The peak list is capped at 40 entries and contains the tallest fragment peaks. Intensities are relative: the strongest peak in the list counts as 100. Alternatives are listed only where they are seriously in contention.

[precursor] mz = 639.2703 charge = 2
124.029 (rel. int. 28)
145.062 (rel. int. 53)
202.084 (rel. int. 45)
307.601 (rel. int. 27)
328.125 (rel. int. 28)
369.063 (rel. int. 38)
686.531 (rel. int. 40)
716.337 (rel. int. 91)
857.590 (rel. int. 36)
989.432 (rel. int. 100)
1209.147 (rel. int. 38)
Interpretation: SGGSGSESDHTTR (confidence 0.90)
Formula: C47H76N18O24
Monoisotopic mass: 1276.5280 Da
Error: -1.5 ppm
Bonds covered: 4 of 12
Species: Homo sapiens
Observed mass: 1276.526 Da
Stretches of unproven order: S1-G2, G5-E7, S8-R13
Ions assigned: [(145.062, "b2"), (202.084, "b3"), (328.125, "b5-H2O"), (716.337, "y6"), (989.432, "y9")]

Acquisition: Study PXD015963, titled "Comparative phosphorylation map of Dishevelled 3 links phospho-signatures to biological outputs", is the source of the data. The material is from Homo sapiens. Digestion: trypsin. Spectra were acquired by HCD fragmentation; the instrument was LTQ Orbitrap Elite.